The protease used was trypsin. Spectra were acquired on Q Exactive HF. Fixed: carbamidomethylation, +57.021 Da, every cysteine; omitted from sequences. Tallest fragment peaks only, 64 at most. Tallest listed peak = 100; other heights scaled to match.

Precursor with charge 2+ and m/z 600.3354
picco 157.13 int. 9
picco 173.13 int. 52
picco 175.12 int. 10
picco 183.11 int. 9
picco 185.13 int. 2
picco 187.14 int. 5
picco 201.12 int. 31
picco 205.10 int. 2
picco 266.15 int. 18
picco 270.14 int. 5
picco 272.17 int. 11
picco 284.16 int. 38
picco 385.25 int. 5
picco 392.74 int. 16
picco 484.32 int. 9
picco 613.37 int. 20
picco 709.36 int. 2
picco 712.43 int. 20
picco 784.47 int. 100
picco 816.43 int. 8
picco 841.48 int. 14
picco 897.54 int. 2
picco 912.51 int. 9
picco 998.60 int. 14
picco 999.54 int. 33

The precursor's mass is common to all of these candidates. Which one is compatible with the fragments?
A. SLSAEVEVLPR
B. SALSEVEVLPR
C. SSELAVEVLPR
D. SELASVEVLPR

Choose A, SLSAEVEVLPR. Per candidate, the matched b and y ions number 10 for A, 7 for B, 6 for C and 6 for D.

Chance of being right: 99%
What each peak is: a2 at 173.13, y9 at 999.54, b2 at 201.12, y5 at 613.37, y6 at 712.43, y7 at 841.48, y2 at 272.17, y1 at 175.12, y8 at 912.51, b2-H2O at 183.11, y4 at 484.32, b3-H2O at 270.14, y3 at 385.25